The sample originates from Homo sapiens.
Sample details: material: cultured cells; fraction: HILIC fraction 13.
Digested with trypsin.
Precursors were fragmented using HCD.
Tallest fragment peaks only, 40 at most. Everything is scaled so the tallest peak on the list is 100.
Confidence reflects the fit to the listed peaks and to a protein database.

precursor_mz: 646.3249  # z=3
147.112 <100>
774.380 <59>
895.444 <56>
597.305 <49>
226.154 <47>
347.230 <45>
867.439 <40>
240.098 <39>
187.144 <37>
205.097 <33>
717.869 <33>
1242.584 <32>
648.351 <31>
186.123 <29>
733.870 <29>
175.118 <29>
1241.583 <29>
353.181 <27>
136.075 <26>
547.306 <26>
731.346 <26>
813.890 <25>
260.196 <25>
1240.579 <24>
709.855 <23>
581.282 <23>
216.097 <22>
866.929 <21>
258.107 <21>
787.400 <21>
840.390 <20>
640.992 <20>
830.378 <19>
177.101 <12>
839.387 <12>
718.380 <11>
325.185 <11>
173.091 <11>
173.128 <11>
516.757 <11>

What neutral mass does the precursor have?
1935.953 Da, which is the difference m/z − 1.00728 multiplied by 3.

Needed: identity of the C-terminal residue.
It is lysine (K).

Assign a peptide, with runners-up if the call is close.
{"FGGKELRDEEQTAESIK": 0.99}

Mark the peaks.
{"y1": 147.112, "y13^2": 774.380, "y16^2": 895.444, "y16^3": 597.305, "y3": 347.230, "y15^2+i": 867.439, "int EQ-18": 240.098, "b2": 205.097, "y6": 648.351, "int GK": 186.123, "y5": 547.306, "b13^2": 731.346, "y2": 260.196, "y12^2": 709.855, "b10^2": 581.282, "y15^2": 866.929, "int EQ": 258.107, "b15-18^2": 830.378, "a2": 177.101, "b15^2": 839.387, "int TA": 173.091, "b9^2": 516.757}